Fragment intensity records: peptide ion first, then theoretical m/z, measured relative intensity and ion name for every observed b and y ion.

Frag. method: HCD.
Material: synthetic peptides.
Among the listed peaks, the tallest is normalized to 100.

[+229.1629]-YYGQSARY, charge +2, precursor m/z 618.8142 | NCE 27
[528.277, 100][b7 2+] [741.377, 49][b4] [899.446, 42][b6] [613.318, 32][b3] [828.409, 31][b5] [182.081, 16][y1] [624.310, 10][y5] [496.251, 8][y4]
[409.219, 6][y3]

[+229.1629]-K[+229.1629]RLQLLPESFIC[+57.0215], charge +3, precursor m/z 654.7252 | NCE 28
[836.022, 100][b10 2+] [179.048, 54][y1] [892.564, 50][b11 2+] [762.487, 34][b9 2+] [292.133, 23][y2] [605.924, 9][b6 2+] [718.971, 8][b8 2+] [752.328, 2][y6]
[439.201, 1][y3] [549.382, 1][b5 2+]

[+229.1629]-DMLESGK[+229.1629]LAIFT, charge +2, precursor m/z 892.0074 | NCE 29
[758.944, 100][b10 2+] [702.402, 77][b9 2+] [832.478, 54][b11 2+] [666.883, 25][b8 2+] [345.197, 13][b1] [610.341, 13][b7 2+] [718.364, 9][b4] [476.238, 8][b2]
[589.322, 8][b3] [1065.651, 4][y8] [805.396, 3][b5] [1194.693, 3][y9] [267.134, 2][y2] [978.619, 2][y7] [1307.777, 2][y10] [1438.818, 2][y11]

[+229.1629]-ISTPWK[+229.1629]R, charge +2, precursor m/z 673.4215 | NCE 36
[1003.589, 100][y6] [175.119, 92][y1] [343.254, 66][b1] [815.509, 55][y4] [430.286, 40][b2] [531.334, 38][b3] [586.366, 38][b6 2+] [916.557, 20][y5]
[408.258, 16][y4 2+] [814.466, 10][b5] [502.298, 8][y6 2+] [458.782, 5][y5 2+]

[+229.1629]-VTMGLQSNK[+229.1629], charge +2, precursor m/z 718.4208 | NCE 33
[1107.603, 100][y8] [329.239, 86][b1] [875.515, 61][y6] [577.351, 53][y3] [430.286, 48][b2] [705.409, 45][y4] [1006.555, 40][y7] [376.276, 37][y1]
[731.432, 35][b5] [618.348, 34][b4] [859.491, 34][b6] [561.327, 32][b3] [490.319, 24][y2] [818.493, 17][y5] [1060.566, 15][b8] [946.523, 12][b7]
[554.305, 2][y8 2+]

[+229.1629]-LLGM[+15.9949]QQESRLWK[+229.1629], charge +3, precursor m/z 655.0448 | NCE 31
[459.790, 100][y5 2+] [343.254, 33][b1] [376.276, 33][y1] [562.355, 33][y2] [456.338, 17][b2] [675.439, 17][y3] [810.940, 17][y11 2+]

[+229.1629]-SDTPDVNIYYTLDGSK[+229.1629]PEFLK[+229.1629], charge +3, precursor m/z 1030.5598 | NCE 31
[682.421, 100][y8 2+] [862.524, 39][y5] [1114.578, 39][b16 2+] [432.229, 26][b2] [745.357, 22][b5] [1173.161, 22][y16 2+] [1279.201, 22][y18 2+] [1329.725, 22][y19 2+]
[376.276, 17][y1] [533.277, 13][b3] [958.468, 13][b7] [1071.552, 13][b8] [1726.837, 13][b13] [636.428, 9][y3] [796.477, 9][y10 2+] [844.425, 9][b6]
[847.000, 9][y11 2+] [1010.064, 9][y13 2+] [1123.627, 9][y15 2+] [1227.626, 9][b18 2+] [1234.615, 9][b9] [1357.702, 9][b20 2+] [1363.835, 9][y8] [489.360, 4][y2]
[610.394, 4][y6 2+] [653.910, 4][y7 2+] [739.935, 4][y9 2+] [928.532, 4][y12 2+] [1066.606, 4][y14 2+] [1301.160, 4][b19 2+] [1478.862, 4][y9]

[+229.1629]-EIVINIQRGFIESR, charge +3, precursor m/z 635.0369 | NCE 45
[571.365, 100][b3] [262.151, 97][y2] [472.297, 86][b2] [359.213, 63][b1] [175.119, 50][y1] [684.449, 35][b4] [798.492, 34][b5] [708.367, 29][y6]
[391.194, 9][y3] [504.278, 8][y4] [700.417, 8][b10 2+] [598.372, 6][b8 2+] [626.882, 6][b9 2+] [651.346, 6][y5] [911.576, 6][b6] [772.949, 5][y13 2+]
[716.407, 4][y12 2+] [756.959, 3][b11 2+] [610.331, 2][y10 2+] [666.873, 2][y11 2+] [821.480, 2][b12 2+] [864.469, 2][y7] [864.996, 2][b13 2+] [1039.635, 2][b7]
[432.738, 1][y7 2+] [496.767, 1][y8 2+] [553.309, 1][y9 2+]

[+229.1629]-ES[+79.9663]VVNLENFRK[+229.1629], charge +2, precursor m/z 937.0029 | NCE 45
[376.276, 100][y1] [359.213, 91][b1] [793.488, 19][y4] [532.377, 12][y2] [1248.726, 10][y8] [679.445, 9][y3] [1149.658, 8][y7] [518.311, 4][y6 2+]
[1035.615, 4][y6] [1347.795, 4][y9]

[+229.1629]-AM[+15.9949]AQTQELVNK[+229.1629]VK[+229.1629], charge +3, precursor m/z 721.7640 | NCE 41
[376.276, 100][y1] [946.645, 64][y4] [301.207, 63][b1] [475.344, 53][y2] [1045.713, 37][y5] [832.602, 26][y3] [708.453, 24][y8 2+] [858.525, 21][y11 2+]
[1158.797, 21][y6] [647.338, 19][b4] [473.826, 18][y4 2+] [1287.840, 18][y7] [448.243, 17][b2] [579.902, 17][y6 2+] [523.360, 16][y5 2+] [823.006, 16][y10 2+]
[758.977, 12][y9 2+] [1516.946, 12][y9] [519.280, 10][b3] [644.424, 10][y7 2+] [1118.571, 8][b8] [748.386, 7][b5] [876.445, 7][b6] [416.805, 6][y3 2+]
[1415.899, 6][y8]

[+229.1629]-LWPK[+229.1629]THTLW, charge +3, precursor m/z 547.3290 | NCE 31
[542.850, 100][b5 2+] [611.379, 73][b6 2+] [492.326, 48][b4 2+] [661.903, 42][b7 2+] [205.097, 25][y1] [529.334, 18][b2] [318.181, 16][y2] [343.254, 12][b1]
[718.445, 11][b8 2+] [556.288, 3][y4] [626.386, 3][b3] [1111.646, 3][y7] [657.336, 1][y5]